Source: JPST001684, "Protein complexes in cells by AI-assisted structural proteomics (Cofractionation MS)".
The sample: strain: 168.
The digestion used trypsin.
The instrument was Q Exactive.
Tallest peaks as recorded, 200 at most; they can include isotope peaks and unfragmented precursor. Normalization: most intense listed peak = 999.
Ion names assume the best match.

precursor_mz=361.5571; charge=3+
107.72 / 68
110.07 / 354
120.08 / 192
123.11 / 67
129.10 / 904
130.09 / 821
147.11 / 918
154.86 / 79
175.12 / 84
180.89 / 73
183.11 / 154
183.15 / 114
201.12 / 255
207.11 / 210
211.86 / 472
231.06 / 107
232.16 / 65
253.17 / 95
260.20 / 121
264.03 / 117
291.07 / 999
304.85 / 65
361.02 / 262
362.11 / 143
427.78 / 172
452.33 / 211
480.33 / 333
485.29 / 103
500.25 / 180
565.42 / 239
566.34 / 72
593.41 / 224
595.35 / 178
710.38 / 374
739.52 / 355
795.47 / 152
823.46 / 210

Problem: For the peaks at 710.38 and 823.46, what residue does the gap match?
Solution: Gap: 113.08 | Match: leucine or isoleucine (L/I) | Residue mass: 113.08

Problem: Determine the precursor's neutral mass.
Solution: Taking the proton mass 1.00728 off the m/z and then multiplying by 3 gives 1081.649 Da.

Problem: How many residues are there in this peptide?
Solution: It has 9 residues.

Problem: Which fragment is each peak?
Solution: [(147.11, "y1"), (129.10, "y1-18"), (130.09, "y1-17"), (710.38, "b6"), (739.52, "y6"), (480.33, "internal IRPL"), (201.12, "a2"), (823.46, "b7"), (500.25, "internal DDIR"), (427.78, "y7^2"), (795.47, "a7"), (260.20, "y2"), (485.29, "y8^2")]

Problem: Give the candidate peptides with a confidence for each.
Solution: LDDIRPLIK [99%]

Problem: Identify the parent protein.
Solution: Uncharacterized oxidoreductase YuxG (yuxG, P40747), residues 81 to 89.

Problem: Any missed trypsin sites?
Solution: There are none.

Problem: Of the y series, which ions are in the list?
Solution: y1, y2, y6, y7 and y8.